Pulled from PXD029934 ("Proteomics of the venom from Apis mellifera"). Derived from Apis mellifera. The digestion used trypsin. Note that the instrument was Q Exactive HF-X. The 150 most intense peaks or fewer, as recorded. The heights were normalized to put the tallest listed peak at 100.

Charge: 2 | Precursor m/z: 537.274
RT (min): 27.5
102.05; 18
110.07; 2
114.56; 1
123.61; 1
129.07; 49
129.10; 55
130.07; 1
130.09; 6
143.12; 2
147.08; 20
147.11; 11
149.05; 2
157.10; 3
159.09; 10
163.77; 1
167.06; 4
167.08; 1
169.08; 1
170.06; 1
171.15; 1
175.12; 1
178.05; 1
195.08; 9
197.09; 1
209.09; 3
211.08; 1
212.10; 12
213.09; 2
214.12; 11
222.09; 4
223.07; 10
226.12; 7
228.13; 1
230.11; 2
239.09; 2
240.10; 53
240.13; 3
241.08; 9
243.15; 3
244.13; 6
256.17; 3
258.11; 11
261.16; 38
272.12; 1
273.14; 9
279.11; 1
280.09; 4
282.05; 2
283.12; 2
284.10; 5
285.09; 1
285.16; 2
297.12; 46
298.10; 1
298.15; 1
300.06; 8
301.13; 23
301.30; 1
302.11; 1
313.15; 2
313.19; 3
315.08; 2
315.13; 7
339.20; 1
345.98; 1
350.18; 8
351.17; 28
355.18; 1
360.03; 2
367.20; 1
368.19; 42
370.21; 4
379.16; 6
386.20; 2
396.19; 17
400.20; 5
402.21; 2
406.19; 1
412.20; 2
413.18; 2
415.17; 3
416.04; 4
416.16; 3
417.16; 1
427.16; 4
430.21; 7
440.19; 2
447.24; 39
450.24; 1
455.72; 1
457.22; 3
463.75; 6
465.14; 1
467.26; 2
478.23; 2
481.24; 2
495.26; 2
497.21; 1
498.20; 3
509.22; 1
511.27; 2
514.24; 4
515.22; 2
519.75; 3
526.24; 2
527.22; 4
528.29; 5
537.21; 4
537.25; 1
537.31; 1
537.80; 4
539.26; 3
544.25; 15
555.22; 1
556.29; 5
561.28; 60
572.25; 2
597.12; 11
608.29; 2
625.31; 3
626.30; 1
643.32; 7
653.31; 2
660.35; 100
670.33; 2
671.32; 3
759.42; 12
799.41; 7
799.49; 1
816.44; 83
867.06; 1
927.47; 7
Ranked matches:
1. EQGVVNWNK (very strong)
PTMs: none
Chemical formula: C47H72N14O15
Cleavages seen: 7 of 8
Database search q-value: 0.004
Measured neutral mass: 1072.533 Da
Peptide ends: one end was not made by the enzyme
Fragment matches: 147.11 y1; 261.16 y2; 447.24 y3; 561.28 y4; 660.35 y5; 759.42 y6; 816.44 y7; 258.11 b2; 315.13 b3; 129.10 y1-18; 130.09 y1-17; 243.15 y2-18; 244.13 y2-17; 430.21 y3-17; 544.25 y4-17; 643.32 y5-17; 799.41 y7-17; 927.47 y8-17; 240.10 b2-18; 241.08 b2-17; 297.12 b3-18; 298.10 b3-17; 396.19 b4-18; 495.26 b5-18; 102.05 a1; 230.11 a2; 157.10 int GV; 214.12 int VN; 256.17 int GVV; 273.14 int NW-28; 285.16 int QGV; 301.13 int NW; 313.19 int VVN; 370.21 int GVVN; 400.20 int VNW; 415.17 int NWN; 514.24 int VNWN; 159.09 Imm-W